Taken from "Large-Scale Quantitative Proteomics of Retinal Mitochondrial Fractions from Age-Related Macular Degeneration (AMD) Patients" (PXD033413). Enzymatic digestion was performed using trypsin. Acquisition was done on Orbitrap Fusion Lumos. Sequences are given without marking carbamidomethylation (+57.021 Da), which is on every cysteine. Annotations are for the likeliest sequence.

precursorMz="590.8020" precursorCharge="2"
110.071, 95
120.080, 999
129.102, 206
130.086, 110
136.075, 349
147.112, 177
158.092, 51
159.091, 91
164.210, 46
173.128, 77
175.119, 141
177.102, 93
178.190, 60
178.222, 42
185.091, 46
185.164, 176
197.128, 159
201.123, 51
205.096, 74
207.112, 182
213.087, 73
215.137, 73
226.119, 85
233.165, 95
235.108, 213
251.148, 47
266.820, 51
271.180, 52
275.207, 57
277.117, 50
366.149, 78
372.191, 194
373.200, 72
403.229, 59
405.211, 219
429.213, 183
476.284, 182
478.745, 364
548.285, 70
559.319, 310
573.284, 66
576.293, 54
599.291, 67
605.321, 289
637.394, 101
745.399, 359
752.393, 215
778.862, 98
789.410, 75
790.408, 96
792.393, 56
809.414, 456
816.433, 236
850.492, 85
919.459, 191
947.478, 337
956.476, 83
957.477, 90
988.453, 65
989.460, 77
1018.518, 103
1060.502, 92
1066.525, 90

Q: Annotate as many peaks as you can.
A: 147.11 is y1, 275.21 is y2, 476.28 is y4, 605.32 is y5, 752.39 is y6, 809.41 is y7, 405.21 is y7^2, 956.48 is y8, 478.75 is y8^2, 372.19 is b3, 429.21 is b4, 129.10 is y1-H2O, 130.09 is y1-NH3, 792.39 is y7-NH3, 207.11 is b2-H2O, 197.13 is a2, 177.10 is internal-FG-CO, 205.10 is internal-FG, 277.12 is internal-FE, 120.08 is imm. F, 957.48 is y8 iso1

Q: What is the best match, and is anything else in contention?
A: {"(pyro)-QIFGFESNKK": "99%"}
Likely interfering peptide: YAMAWGVVER (2+), giving 175.12 is y1, 235.11 is b2, 366.15 is b3, 403.23 is y3, 559.32 is y5, 745.40 is y6, 816.43 is y7, 947.48 is y8, 1018.52 is y9